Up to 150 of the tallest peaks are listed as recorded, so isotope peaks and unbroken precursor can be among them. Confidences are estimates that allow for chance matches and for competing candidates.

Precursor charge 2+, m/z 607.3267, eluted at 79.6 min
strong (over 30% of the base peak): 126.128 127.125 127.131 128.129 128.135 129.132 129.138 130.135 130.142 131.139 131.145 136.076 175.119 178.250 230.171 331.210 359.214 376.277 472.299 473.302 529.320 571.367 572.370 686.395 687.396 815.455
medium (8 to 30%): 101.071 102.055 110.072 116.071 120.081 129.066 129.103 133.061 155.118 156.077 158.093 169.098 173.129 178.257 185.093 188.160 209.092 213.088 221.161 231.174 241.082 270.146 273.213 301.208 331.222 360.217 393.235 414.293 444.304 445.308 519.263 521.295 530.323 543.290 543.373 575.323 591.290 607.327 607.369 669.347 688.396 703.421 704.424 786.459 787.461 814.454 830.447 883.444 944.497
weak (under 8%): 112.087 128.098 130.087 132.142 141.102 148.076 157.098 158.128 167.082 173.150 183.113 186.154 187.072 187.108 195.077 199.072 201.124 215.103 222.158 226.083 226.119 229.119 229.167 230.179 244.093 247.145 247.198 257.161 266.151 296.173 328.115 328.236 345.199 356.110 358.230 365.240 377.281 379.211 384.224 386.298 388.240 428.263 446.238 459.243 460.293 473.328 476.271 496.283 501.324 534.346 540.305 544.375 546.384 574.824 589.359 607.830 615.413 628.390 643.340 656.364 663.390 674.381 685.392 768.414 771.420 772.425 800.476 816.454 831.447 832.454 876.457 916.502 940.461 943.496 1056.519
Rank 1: (+229.16)-YFEVDGVR
How sure: strong, 90%
Close rivals: none
PTMs: a TMT 6/10/11-plex tag on the N-terminus | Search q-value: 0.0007 | Source protein: FAD:protein FMN transferase (Dhaf_1499, B8FP26) | Taxon: Desulfitobacterium hafniense | Residues the ladder does not order: none
Explained peaks: y1 = 175.119, y3 = 331.210, y4 = 446.238, b1 = 393.235, b2 = 540.305, b3 = 669.347, b4 = 768.414, b5 = 883.444, b6 = 940.461, y1-NH3 = 158.093, y2-NH3 = 257.161, a1 = 365.240, precursor^2 = 607.327, imm(E) = 102.055, imm(R-NH3) = 112.087, imm(F) = 120.081, imm(Y) = 136.076, cleaved tag = 230.171, reporter ion = 126.128, reporter ion = 127.125, reporter ion = 127.131, reporter ion = 128.129, reporter ion = 128.135, reporter ion = 129.132, reporter ion = 129.138, reporter ion = 130.135, reporter ion = 130.142, reporter ion = 131.139, reporter ion = 131.145, reporter ion M+1 = 132.142, cleaved tag M+1 = 231.174, precursor^2 M+1 = 607.830

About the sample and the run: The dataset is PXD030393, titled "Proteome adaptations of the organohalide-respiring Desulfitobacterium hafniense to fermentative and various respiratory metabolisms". The sample derives from Desulfitobacterium hafniense DCB-2. The sample: strain: DCB-2; material: cells; extract: OFF-Gel peptide fraction; fraction: 01. Proteins were subjected to digestion with trypsin. Recorded with HCD fragmentation (instrument: Orbitrap Fusion Lumos).